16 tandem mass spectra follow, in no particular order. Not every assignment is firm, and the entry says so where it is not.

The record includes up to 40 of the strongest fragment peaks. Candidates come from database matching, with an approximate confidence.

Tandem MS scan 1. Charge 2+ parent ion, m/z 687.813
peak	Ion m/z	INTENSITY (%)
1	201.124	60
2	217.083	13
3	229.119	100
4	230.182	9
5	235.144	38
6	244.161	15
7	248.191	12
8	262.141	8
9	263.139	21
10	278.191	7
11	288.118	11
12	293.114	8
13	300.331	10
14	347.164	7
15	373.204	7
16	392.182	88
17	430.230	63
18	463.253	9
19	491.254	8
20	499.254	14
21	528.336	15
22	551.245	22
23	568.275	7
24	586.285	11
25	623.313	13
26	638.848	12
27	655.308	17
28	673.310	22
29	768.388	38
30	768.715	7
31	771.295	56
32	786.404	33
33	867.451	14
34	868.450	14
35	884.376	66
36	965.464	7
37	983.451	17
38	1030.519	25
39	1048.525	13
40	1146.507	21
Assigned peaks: 262.141 = y2+ +DK, 430.230 = y4+ +PA, 771.295 = y7+ +SSS[+79.9663], 884.376 = y8+ +L, 983.451 = y9+ +V, 1146.507 = y10+ +Y, 229.119 = b2+ +VE, 392.182 = b3+ +Y, 491.254 = b4+ +V, 499.254 = y5-H3PO4+, 586.285 = y6-H3PO4+, 673.310 = y7-H3PO4+, 786.404 = y8-H3PO4+, 1048.525 = y10-H3PO4+, 201.124 = a2+, 463.253 = a4+, 235.144 = int. YV-CO, 263.139 = int. YV, 293.114 = int. EY
Interpretation: VEYVLSSS[+79.9663]PADK
Confidence: 0.90
Alternatives: VEYVLSS[+79.9663]SPADK (0.05)
Same sequence; the site is what is uncertain.
Calculated monoisotopic mass: 1373.6116 Da
Intensity explained: 70%
Taxon: Homo sapiens

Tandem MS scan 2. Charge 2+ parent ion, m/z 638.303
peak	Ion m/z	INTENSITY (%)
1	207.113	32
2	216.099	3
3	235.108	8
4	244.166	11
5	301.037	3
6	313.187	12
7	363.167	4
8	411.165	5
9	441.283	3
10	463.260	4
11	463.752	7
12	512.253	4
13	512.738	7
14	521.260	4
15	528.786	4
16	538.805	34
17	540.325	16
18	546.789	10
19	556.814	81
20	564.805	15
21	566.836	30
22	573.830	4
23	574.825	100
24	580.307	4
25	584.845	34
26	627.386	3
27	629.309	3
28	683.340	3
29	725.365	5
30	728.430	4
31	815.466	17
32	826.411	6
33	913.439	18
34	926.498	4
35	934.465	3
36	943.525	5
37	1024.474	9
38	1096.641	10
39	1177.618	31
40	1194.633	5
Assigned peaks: 244.166 = y2+ +PK, 411.165 = y3+ +S[+79.9663], 725.365 = y6+ +SVK, 826.411 = y7+ +T, 913.439 = y8+ +S, 235.108 = b2+ +SF, 363.167 = b3+ +Q, 313.187 = y3-H3PO4+, 441.283 = y4-H3PO4+, 627.386 = y6-H3PO4+, 728.430 = y7-H3PO4+, 815.466 = y8-H3PO4+, 943.525 = y9-H3PO4+, 1024.474 = y9-NH3+, 512.253 = y9-H2O++, 512.738 = y9-NH3++, 934.465 = b9-H3PO4+, 207.113 = a2+
Interpretation: SFQSTSVKS[+79.9663]PK
Confidence: 0.99
Calculated monoisotopic mass: 1274.5908 Da
Intensity explained: 28%
Taxon: Homo sapiens

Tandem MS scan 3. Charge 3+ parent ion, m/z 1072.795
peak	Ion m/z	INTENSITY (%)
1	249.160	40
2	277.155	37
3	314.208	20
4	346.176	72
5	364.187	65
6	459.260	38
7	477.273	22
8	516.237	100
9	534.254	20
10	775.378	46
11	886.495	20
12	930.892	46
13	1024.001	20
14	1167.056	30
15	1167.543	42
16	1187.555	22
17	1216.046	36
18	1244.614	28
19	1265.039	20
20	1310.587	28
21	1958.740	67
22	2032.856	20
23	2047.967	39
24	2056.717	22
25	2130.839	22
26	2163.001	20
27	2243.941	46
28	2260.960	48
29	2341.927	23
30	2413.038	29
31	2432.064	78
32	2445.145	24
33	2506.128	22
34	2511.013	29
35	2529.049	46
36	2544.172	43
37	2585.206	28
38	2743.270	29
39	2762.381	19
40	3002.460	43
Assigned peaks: 775.378 = y6+, 2056.717 = y16+, 277.155 = b2+ +LY, 364.187 = b3+ +S, 477.273 = b4+ +L, 1958.740 = y16-H3PO4+, 2130.839 = y18-H3PO4+, 2243.941 = y19-H3PO4+, 2529.049 = y22-H3PO4+, 1265.039 = y22-H3PO4++, 346.176 = b3-H2O+, 459.260 = b4-H2O+, 249.160 = a2+, 314.208 = int. SLL
Interpretation: LYSLLGIDLTAPSNNS[+79.9663]S[+79.9663]PRDS[+79.9663]PC[+57.0215]KENK
Confidence: 0.45
Alternatives: LYSLLGIDLTAPS[+79.9663]NNSS[+79.9663]PRDS[+79.9663]PC[+57.0215]KENK (0.25); LYSLLGIDLTAPS[+79.9663]NNS[+79.9663]SPRDS[+79.9663]PC[+57.0215]KENK (0.10); LYSLLGIDLTAPS[+79.9663]NNS[+79.9663]S[+79.9663]PRDSPC[+57.0215]KENK (0.05)
Same sequence; the site is what is uncertain.
Taxon: Homo sapiens

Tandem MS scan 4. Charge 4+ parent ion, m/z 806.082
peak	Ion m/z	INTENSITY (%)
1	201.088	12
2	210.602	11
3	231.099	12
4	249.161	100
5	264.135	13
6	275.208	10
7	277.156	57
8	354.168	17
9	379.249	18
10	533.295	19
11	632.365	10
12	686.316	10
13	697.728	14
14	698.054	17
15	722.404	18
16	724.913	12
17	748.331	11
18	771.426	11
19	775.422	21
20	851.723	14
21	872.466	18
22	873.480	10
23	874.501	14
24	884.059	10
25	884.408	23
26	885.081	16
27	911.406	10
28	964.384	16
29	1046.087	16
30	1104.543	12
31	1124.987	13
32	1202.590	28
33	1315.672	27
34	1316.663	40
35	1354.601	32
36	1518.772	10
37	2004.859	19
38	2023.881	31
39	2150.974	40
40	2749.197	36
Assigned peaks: 275.208 = y2+ +KK, 533.295 = y4+ +EE, 632.365 = y5+ +V, 874.501 = y7+ +EL, 1104.543 = y9+ +DD, 277.156 = b2+ +YL, 249.161 = a2+
Interpretation: YLVDGTKPNAGS[+79.9663]EEIS[+79.9663]S[+79.9663]EDDELVEEKK
Confidence: 0.15
Alternatives: YLVDGT[+79.9663]KPNAGS[+79.9663]EEIS[+79.9663]SEDDELVEEKK (0.15); YLVDGT[+79.9663]KPNAGSEEIS[+79.9663]S[+79.9663]EDDELVEEKK (0.15); YLVDGT[+79.9663]KPNAGS[+79.9663]EEISS[+79.9663]EDDELVEEKK (0.10)
Same sequence; the site is what is uncertain.

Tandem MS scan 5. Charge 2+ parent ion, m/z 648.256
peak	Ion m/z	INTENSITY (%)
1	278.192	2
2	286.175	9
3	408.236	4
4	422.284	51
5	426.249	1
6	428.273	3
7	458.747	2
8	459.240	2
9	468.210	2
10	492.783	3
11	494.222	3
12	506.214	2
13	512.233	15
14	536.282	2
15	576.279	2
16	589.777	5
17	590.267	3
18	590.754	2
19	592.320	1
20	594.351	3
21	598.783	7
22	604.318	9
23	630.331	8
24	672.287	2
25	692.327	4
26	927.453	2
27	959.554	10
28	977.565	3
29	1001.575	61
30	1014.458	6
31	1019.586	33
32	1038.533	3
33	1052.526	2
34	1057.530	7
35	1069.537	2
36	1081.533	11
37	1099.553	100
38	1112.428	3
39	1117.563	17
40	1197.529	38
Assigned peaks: 428.273 = y3+ +PRR, 692.327 = y5+ +PS[+79.9663], 594.351 = y5-H3PO4+, 506.214 = b4-H3PO4+
Interpretation: LS[+79.9663]RS[+79.9663]PS[+79.9663]PRR
Confidence: 0.60

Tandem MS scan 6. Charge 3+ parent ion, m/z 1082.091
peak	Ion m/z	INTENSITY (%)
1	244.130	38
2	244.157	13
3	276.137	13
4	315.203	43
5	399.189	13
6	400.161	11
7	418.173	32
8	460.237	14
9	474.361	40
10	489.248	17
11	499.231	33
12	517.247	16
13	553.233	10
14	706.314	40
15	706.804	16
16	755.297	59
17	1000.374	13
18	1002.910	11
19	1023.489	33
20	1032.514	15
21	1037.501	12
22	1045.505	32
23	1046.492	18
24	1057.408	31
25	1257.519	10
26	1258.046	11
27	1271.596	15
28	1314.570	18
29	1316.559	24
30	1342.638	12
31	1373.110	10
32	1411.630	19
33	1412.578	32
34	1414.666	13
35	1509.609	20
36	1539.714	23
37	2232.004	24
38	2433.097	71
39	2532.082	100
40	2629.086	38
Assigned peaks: 315.203 = y3+ +PAK, 553.233 = y5+ +GT[+79.9663], 1000.374 = y9+, 1057.408 = y10+ +G, 1509.609 = y14+, 755.297 = y14++, 1314.570 = y13-H3PO4+, 1411.630 = y14-H3PO4+, 706.314 = y14-H3PO4++, 2532.082 = y25-H3PO4+, 1373.110 = y27-H3PO4++, 418.173 = b4-H3PO4+, 517.247 = b5-H3PO4+, 1045.505 = b10-H3PO4+, 1271.596 = b12-H3PO4+, 1342.638 = b13-H3PO4+
Interpretation: S[+79.9663]SFNVSDVARPEAAGS[+79.9663]PPEEGGC[+57.0215]TEGT[+79.9663]PAK
Confidence: 0.60
Alternatives: SS[+79.9663]FNVSDVARPEAAGS[+79.9663]PPEEGGC[+57.0215]TEGT[+79.9663]PAK (0.25)
Same sequence; the site is what is uncertain.
Taxon: Homo sapiens

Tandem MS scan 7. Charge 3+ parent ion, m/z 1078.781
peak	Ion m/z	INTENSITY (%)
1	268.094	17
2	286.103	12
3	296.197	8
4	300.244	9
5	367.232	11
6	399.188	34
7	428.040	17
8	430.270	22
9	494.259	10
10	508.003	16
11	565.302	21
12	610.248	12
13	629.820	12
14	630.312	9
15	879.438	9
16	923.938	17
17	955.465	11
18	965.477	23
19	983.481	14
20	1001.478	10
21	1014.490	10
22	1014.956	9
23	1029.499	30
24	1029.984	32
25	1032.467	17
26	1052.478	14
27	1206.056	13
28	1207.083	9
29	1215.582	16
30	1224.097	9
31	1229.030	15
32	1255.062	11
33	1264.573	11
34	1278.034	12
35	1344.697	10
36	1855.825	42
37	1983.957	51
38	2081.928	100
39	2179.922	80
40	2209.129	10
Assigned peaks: 430.270 = y4+, 1052.478 = y9+, 2179.922 = y18+, 610.248 = b5+, 1344.697 = y12-H3PO4+, 1855.825 = y16-H3PO4+, 2081.928 = y18-H3PO4+, 286.103 = b3-H3PO4+, 399.188 = b4-H3PO4+
Interpretation: DTS[+79.9663]LLASATDPEPC[+57.0215]SS[+79.9663]PHRPQMVS[+79.9663]PVSK
Confidence: 0.50
Alternatives: DT[+79.9663]SLLASATDPEPC[+57.0215]SS[+79.9663]PHRPQMVS[+79.9663]PVSK (0.15); DTS[+79.9663]LLASATDPEPC[+57.0215]S[+79.9663]SPHRPQMVS[+79.9663]PVSK (0.15)
Same sequence; the site is what is uncertain.

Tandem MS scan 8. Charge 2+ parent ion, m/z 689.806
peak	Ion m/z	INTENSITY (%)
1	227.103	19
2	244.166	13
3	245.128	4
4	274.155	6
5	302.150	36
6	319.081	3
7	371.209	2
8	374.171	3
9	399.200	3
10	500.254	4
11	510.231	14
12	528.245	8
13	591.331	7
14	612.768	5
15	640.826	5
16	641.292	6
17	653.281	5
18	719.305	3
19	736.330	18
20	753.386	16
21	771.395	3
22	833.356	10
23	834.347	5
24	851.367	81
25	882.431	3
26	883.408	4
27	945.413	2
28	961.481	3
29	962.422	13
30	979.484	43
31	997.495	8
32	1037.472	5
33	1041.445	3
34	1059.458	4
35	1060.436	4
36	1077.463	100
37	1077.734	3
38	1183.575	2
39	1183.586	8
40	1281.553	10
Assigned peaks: 244.166 = y2+ +PK, 851.367 = y7+, 1077.463 = y9+ +PE, 612.768 = y10++ +F, 1281.553 = y11+ +G, 302.150 = b3+ +PGF, 399.200 = b4+ +P, 528.245 = b5+ +E, 753.386 = y7-H3PO4+, 833.356 = y7-H2O+, 834.347 = y7-NH3+, 882.431 = y8-H3PO4+, 979.484 = y9-H3PO4+, 1059.458 = y9-H2O+, 1060.436 = y9-NH3+, 1183.575 = y11-H3PO4+, 510.231 = b5-H2O+, 1037.472 = b10-H3PO4+, 274.155 = a3+, 371.209 = a4+, 500.254 = a5+, 227.103 = int. PE, 245.128 = int. FP, 374.171 = int. FPE
Interpretation: PGFPEPTNNT[+79.9663]PK
Confidence: 0.90
Alternatives: PGFPEPT[+79.9663]NNTPK (0.05)
Same sequence; the site is what is uncertain.
Calculated monoisotopic mass: 1377.5966 Da
Intensity explained: 81%
Taxon: Homo sapiens

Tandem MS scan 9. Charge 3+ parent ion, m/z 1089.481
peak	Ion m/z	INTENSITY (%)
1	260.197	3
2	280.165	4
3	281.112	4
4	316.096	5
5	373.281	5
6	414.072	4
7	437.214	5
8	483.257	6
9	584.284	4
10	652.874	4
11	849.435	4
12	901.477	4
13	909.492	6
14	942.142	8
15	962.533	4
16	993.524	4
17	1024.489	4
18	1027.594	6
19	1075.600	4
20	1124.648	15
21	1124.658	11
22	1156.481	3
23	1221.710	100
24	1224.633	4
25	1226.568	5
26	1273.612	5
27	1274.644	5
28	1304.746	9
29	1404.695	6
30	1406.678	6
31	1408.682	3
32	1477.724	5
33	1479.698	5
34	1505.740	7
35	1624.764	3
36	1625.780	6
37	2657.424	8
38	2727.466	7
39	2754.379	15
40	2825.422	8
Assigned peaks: 260.197 = y2+ +IK, 373.281 = y3+ +L, 1027.594 = y9+, 1124.658 = y10+ +P, 1221.710 = y11+ +P, 901.477 = y16++, 993.524 = y18++ +AL, 414.072 = b3+ +DMS[+79.9663], 1304.746 = y12-H3PO4+, 652.874 = y12-H3PO4++, 316.096 = b3-H3PO4+
Interpretation: DMS[+79.9663]PLS[+79.9663]ETEMALGKDVT[+79.9663]PPPETEVVLIK
Confidence: 0.55
Alternatives: DMS[+79.9663]PLSET[+79.9663]EMALGKDVT[+79.9663]PPPETEVVLIK (0.30)
Same sequence; the site is what is uncertain.
Taxon: Homo sapiens

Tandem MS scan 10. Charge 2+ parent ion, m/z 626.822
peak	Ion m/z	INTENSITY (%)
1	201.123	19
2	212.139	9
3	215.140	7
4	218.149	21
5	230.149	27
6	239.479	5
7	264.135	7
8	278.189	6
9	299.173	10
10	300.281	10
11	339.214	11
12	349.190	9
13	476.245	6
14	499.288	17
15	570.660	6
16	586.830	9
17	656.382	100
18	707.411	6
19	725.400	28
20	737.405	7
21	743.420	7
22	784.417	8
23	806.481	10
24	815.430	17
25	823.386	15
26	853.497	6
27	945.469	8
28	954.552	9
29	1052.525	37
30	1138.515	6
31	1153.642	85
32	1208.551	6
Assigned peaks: 218.149 = y2+ +AK, 349.190 = y3+ +M, 656.382 = y6+ +PPL, 823.386 = y7+ +S[+79.9663], 476.245 = y8++ +K, 1052.525 = y9+ +T, 201.123 = b2+ +SI, 725.400 = y7-H3PO4+, 853.497 = y8-H3PO4+, 954.552 = y9-H3PO4+, 499.288 = b5-H3PO4+, 806.481 = b8-H3PO4+, 212.139 = int. TK-H2O, 215.140 = int. IT, 230.149 = int. TK
Interpretation: SITKS[+79.9663]PPLMAK
Confidence: 0.99
Calculated monoisotopic mass: 1251.6298 Da
Intensity explained: 60%
Taxon: Homo sapiens

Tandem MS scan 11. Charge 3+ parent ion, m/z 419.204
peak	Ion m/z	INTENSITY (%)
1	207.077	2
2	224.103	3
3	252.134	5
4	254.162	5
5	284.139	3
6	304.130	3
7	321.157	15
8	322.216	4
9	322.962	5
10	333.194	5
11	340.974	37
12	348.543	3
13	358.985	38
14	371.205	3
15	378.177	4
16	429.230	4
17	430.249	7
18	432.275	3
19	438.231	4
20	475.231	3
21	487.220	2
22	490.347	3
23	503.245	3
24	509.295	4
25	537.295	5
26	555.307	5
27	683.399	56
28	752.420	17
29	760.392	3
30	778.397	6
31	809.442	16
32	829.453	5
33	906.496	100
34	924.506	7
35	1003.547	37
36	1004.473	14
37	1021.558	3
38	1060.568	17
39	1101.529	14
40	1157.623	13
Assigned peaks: 333.194 = y2+ +WK, 430.249 = y3+ +P, 683.399 = y5+ +PR, 1004.473 = y8+ +PGS[+79.9663], 1101.529 = y9+ +P, 252.134 = b3+ +PGP, 752.420 = y6-H3PO4+, 809.442 = y7-H3PO4+, 906.496 = y8-H3PO4+, 1003.547 = y9-H3PO4+, 1060.568 = y10-H3PO4+, 475.231 = b6-H3PO4+, 254.162 = int. PR, 284.139 = int. PW, 537.295 = int. PRPW
Interpretation: PGPPGS[+79.9663]PRPWK
Confidence: 0.99
Calculated monoisotopic mass: 1254.5911 Da
Intensity explained: 62%
Taxon: Homo sapiens

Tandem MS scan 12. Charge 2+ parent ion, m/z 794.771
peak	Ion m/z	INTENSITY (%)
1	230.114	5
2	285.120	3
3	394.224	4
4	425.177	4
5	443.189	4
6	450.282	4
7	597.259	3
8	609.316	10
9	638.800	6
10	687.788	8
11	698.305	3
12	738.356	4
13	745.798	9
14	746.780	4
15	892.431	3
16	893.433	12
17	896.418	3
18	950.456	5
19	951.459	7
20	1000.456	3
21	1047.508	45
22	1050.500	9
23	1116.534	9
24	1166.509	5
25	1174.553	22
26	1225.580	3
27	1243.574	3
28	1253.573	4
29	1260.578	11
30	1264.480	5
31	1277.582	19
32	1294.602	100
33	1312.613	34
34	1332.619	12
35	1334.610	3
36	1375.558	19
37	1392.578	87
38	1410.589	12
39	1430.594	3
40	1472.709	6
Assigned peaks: 450.282 = y3+ +RFK, 1000.456 = y8-H3PO4+
Interpretation: S[+79.9663]RS[+79.9663]HS[+79.9663]DNDRFK
Confidence: 0.55

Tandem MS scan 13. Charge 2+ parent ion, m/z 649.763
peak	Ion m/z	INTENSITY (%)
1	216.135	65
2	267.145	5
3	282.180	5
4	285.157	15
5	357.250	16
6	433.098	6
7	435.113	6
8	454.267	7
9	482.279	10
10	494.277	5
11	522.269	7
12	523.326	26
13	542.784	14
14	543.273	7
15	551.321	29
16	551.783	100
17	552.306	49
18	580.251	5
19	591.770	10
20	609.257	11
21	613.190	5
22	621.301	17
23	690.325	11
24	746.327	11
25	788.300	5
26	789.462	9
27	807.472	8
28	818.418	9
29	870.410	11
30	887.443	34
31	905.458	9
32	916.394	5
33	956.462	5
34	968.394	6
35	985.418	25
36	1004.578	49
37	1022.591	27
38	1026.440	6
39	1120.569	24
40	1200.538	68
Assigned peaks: 357.250 = y3+ +PLK, 621.301 = y5+ +PS[+79.9663], 788.300 = y6+ +S[+79.9663], 916.394 = y7+ +K, 523.326 = y5-H3PO4+, 690.325 = y6-H3PO4+, 818.418 = y7-H3PO4+, 905.458 = y8-H3PO4+, 985.418 = y8-H2O+, 285.157 = b3-H3PO4+, 580.251 = b5-H3PO4+
Interpretation: S[+79.9663]KSKS[+79.9663]PS[+79.9663]PLK
Confidence: 0.50
Alternatives: SKS[+79.9663]KS[+79.9663]PS[+79.9663]PLK (0.50)
Same sequence; the site is what is uncertain.
Taxon: Homo sapiens

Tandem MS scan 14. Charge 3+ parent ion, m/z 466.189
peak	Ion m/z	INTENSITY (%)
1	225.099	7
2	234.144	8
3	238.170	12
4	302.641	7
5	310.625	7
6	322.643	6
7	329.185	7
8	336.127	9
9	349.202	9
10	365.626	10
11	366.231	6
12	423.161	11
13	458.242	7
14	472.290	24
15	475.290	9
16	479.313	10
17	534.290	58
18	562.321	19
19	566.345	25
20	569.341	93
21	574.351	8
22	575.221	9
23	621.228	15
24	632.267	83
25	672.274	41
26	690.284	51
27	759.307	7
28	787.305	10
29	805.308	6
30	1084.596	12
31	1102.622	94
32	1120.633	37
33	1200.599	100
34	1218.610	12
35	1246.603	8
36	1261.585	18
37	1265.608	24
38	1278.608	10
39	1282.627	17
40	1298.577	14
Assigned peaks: 472.290 = y4+, 569.341 = y5+ +P, 365.626 = b5-H3PO4++
Interpretation: S[+79.9663]RS[+79.9663]RT[+79.9663]PPVTR
Confidence: 0.60

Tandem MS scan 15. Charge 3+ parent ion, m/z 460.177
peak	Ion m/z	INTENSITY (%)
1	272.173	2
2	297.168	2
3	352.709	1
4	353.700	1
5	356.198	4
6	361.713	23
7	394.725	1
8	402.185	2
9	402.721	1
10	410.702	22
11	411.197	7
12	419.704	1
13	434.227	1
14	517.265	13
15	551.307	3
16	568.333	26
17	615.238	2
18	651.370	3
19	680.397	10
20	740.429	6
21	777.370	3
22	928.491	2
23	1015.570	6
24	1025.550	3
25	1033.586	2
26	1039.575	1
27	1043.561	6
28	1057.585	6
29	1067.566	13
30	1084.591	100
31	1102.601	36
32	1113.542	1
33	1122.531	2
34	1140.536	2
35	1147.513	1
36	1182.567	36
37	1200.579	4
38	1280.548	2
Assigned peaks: 568.333 = y5-H3PO4+, 1113.542 = y9-H3PO4+, 297.168 = b3-H3PO4+, 434.227 = b4-H3PO4+, 615.238 = b5-H3PO4+
Interpretation: S[+79.9663]ARHT[+79.9663]PARS[+79.9663]R
Confidence: 0.90
Calculated monoisotopic mass: 1377.5105 Da
Intensity explained: 9%
Taxon: Homo sapiens

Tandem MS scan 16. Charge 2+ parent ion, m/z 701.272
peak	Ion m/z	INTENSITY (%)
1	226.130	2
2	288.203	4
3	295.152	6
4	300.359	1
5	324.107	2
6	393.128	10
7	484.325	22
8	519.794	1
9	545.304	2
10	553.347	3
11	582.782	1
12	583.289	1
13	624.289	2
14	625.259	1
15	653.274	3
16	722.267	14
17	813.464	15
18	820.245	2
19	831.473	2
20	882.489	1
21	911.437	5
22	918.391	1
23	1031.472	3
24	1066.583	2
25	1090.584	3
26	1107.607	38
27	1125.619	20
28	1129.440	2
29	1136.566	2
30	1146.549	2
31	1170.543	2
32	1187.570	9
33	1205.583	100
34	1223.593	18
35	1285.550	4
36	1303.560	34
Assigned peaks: 288.203 = y2+ +LR, 484.325 = y4+ +PV, 911.437 = y7+ +PYS[+79.9663], 324.107 = b2+ +S[+79.9663]R, 553.347 = y5-H3PO4+, 813.464 = y7-H3PO4+, 1136.566 = y9-H3PO4+, 226.130 = b2-H3PO4+, 393.128 = b3-H3PO4+, 820.245 = b6-H3PO4+, 1129.440 = b9-H3PO4+
Interpretation: S[+79.9663]RS[+79.9663]PYS[+79.9663]PVLR
Confidence: 0.98
Calculated monoisotopic mass: 1400.5292 Da
Intensity explained: 20%
Taxon: Homo sapiens

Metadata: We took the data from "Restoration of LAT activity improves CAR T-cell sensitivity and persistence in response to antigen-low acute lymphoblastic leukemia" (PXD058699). The material is from Homo sapiens. The study asks why CD22BBz CAR T-cells respond poorly to antigen-low leukemia, using SILAC phosphoproteomics. CD22BBz CAR Jurkat cells were co-incubated for 15 minutes with NALM6 cells expressing wild-type or low CD22. Heavy and light CAR-Jurkat cells were mixed per replicate, with label-flip in two of four replicates. Proteolysis was carried out with trypsin. The instrument in this experiment was Q Exactive HF-X. The software merged each recognised isotope cluster into one peak at charge 1.